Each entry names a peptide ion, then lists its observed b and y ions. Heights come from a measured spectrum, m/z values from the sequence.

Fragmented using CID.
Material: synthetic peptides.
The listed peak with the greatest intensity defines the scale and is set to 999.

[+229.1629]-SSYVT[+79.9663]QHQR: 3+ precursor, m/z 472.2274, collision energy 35
375.158	10	y(5)²⁺
424.692	10	y(6)²⁺
440.236	999	y(3)
567.298	10	b(3)

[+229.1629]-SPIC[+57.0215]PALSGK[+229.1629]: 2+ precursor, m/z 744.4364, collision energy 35
317.202	370	b(1)
352.729	30	y(5)²⁺
376.276	90	y(1)
401.255	10	y(6)²⁺
414.255	20	b(2)
433.297	180	y(2)
481.271	120	y(7)²⁺
520.329	430	y(3)
527.339	190	b(3)
586.339	150	y(9)²⁺
633.413	200	y(4)
687.370	480	b(4)
704.450	80	y(5)
784.422	10	b(5)
801.503	999	y(6)
855.460	130	b(6)
961.534	340	y(7)
968.544	190	b(7)
1055.576	100	b(8)
1074.618	50	y(8)
1112.597	40	b(9)
1171.671	899	y(9)

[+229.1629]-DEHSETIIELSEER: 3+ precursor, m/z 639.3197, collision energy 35
304.162	172	y(2)
306.153	103	b(3)²⁺
345.197	379	b(1)
349.669	138	b(4)²⁺
414.190	310	b(5)²⁺
433.204	184	y(3)
438.227	23	y(7)²⁺
464.714	609	b(6)²⁺
474.240	69	b(2)
494.769	23	y(8)²⁺
520.236	528	y(4)
521.256	712	b(7)²⁺
545.293	23	y(9)²⁺
577.798	471	b(8)²⁺
609.814	103	y(10)²⁺
611.299	321	b(3)
642.319	207	b(9)²⁺
653.330	11	y(11)²⁺
698.331	310	b(4)
721.860	23	y(12)²⁺
742.378	92	b(11)²⁺
762.363	769	y(6)
786.381	195	y(13)²⁺
806.899	69	b(12)²⁺
827.373	69	b(5)
871.420	92	b(13)²⁺
875.447	999	y(7)
928.421	57	b(6)
988.531	184	y(8)
1041.505	92	b(7)
1089.579	138	y(9)
1154.589	11	b(8)
1218.621	34	y(10)
1305.653	23	y(11)

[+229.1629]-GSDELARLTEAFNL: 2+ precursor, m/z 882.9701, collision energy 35
374.224	20	b(2)
479.761	50	b(7)²⁺
489.251	310	b(3)
536.303	10	b(8)²⁺
586.827	40	b(9)²⁺
618.293	90	b(4)
651.349	260	b(10)²⁺
686.867	130	b(11)²⁺
731.377	80	b(5)
760.401	190	b(12)²⁺
802.414	70	b(6)
817.423	999	b(13)²⁺
958.516	30	b(7)
963.526	30	y(8)
1034.563	50	y(9)
1071.600	20	b(8)
1147.647	100	y(10)
1172.647	20	b(9)
1276.690	260	y(11)
1301.690	30	b(10)
1372.727	30	b(11)
1391.717	10	y(12)
1478.749	20	y(13)
1519.795	30	b(12)

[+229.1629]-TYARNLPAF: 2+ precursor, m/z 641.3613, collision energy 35
237.123	40	y(2)
331.218	110	b(1)
334.176	350	y(3)
361.213	240	b(4)²⁺
418.235	529	b(5)²⁺
447.260	50	y(4)
474.777	490	b(6)²⁺
476.256	50	y(8)²⁺
494.281	120	b(2)
523.303	450	b(7)²⁺
558.822	999	b(8)²⁺
561.303	10	y(5)
565.318	120	b(3)
717.404	50	y(6)
721.419	90	b(4)
788.441	100	y(7)
835.462	80	b(5)
948.546	290	b(6)
951.505	320	y(8)
1116.636	40	b(8)

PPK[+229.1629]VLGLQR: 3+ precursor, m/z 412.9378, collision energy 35
175.119	50	y(1)
195.113	20	b(2)
276.689	170	b(3)²⁺
293.687	10	y(5)²⁺
303.178	10	y(2)
326.223	290	b(4)²⁺
343.221	20	y(6)²⁺
382.765	270	b(5)²⁺
467.818	50	b(7)²⁺
473.283	410	y(4)
521.850	190	y(7)²⁺
531.847	70	b(8)²⁺
552.371	10	b(3)
570.377	999	y(8)²⁺
586.367	190	y(5)
651.439	10	b(4)
685.436	40	y(6)

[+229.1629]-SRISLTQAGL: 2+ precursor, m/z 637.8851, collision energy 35
189.123	20	y(2)
260.160	20	y(3)
317.202	10	b(1)
388.219	10	y(4)
393.755	30	b(5)²⁺
444.279	80	b(6)²⁺
473.303	60	b(2)
489.267	10	y(5)
508.309	999	b(7)²⁺
543.827	849	b(8)²⁺
572.338	589	b(9)²⁺
586.387	20	b(3)
673.419	30	b(4)
786.503	80	b(5)
887.551	80	b(6)
958.568	20	y(9)
1015.610	130	b(7)
1086.647	50	b(8)
1143.668	30	b(9)

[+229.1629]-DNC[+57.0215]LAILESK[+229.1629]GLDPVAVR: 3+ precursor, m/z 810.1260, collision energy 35
345.224	31	y(3)
541.346	830	y(5)
619.271	31	b(3)
635.888	31	y(10)²⁺
732.355	61	b(4)
756.951	15	y(12)²⁺
826.478	31	y(8)
830.461	46	b(11)²⁺
887.003	77	b(12)²⁺
916.476	61	b(6)
944.516	999	b(13)²⁺
1029.560	31	b(7)
1042.577	61	b(15)²⁺
1078.095	46	b(16)²⁺
1127.630	61	b(17)²⁺
1158.603	46	b(8)

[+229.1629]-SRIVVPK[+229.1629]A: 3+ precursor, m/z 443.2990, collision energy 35
237.155	190	b(2)²⁺
272.686	120	y(3)²⁺
293.697	70	b(3)²⁺
317.202	20	b(1)
322.221	20	y(4)²⁺
343.232	210	b(4)²⁺
392.766	240	b(5)²⁺
428.297	20	y(6)²⁺
447.313	70	y(2)
473.303	40	b(2)
506.347	10	y(7)²⁺
544.366	929	y(3)
586.387	999	b(3)
643.434	90	y(4)
685.456	50	b(4)
742.502	30	y(5)
784.524	110	b(5)
855.586	20	y(6)

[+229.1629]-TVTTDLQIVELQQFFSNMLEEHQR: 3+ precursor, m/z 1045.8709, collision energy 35
303.178	25	y(2)
331.218	62	b(1)
349.664	37	y(5)²⁺
406.206	12	y(6)²⁺
430.286	300	b(2)
440.236	300	y(3)
528.748	50	y(8)²⁺
531.334	137	b(3)
569.279	450	y(4)
572.264	112	y(9)²⁺
632.382	75	b(4)
645.798	100	y(10)²⁺
698.322	412	y(5)
719.333	175	y(11)²⁺
747.409	599	b(5)
783.362	150	y(12)²⁺
811.406	400	y(6)
847.391	112	y(13)²⁺
860.493	437	b(6)
903.933	187	y(14)²⁺
942.446	287	y(7)
968.455	362	y(15)²⁺
988.551	999	b(7)
1017.989	662	y(16)²⁺
1056.489	275	y(8)
1074.531	112	y(17)²⁺
1101.635	587	b(8)
1138.560	137	y(18)²⁺
1143.521	624	y(9)
1195.102	187	y(19)²⁺
1200.704	637	b(9)
1252.616	75	y(20)²⁺
1290.590	524	y(10)
1303.139	212	y(21)²⁺
1329.746	450	b(10)
1353.663	125	y(22)²⁺
1403.197	225	y(23)²⁺
1417.218	87	b(22)²⁺
1437.658	450	y(11)
1442.830	362	b(11)
1481.247	475	b(23)²⁺
1565.717	187	y(12)
1570.889	250	b(12)
1693.775	112	y(13)
1698.948	125	b(13)
1806.859	37	y(14)
1846.016	100	b(14)
1935.902	150	y(15)
1993.084	25	b(15)

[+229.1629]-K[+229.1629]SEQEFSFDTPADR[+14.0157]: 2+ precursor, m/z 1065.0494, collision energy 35
472.251	50	y(4)
573.299	659	y(5)
587.428	130	b(1)
647.856	10	b(7)²⁺
674.460	30	b(2)
688.326	20	y(6)
778.904	130	b(9)²⁺
803.503	120	b(3)
829.427	40	b(10)²⁺
835.394	20	y(7)
913.472	20	b(12)²⁺
922.427	50	y(8)
931.561	110	b(4)
970.986	180	b(13)²⁺
1198.537	30	y(10)
1207.672	80	b(6)
1294.704	50	b(7)
1326.596	50	y(11)
1441.773	50	b(8)
1455.639	20	y(12)
1542.671	70	y(13)
1556.800	999	b(9)
1657.847	60	b(10)
1940.964	220	b(13)

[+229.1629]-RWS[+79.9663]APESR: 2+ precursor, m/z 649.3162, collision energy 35
244.627	170	y(4)²⁺
262.151	999	y(2)
280.145	10	y(5)²⁺
386.271	400	b(1)
391.194	10	y(3)
405.697	20	b(4)²⁺
454.223	20	b(5)²⁺
456.684	20	y(7)²⁺
488.246	519	y(4)
518.744	70	b(6)²⁺
559.283	799	y(5)
562.260	130	b(7)²⁺
572.351	420	b(2)
726.282	160	y(6)
739.349	60	b(3)
810.386	180	b(4)
912.361	100	y(7)
1036.481	569	b(6)
1123.514	50	b(7)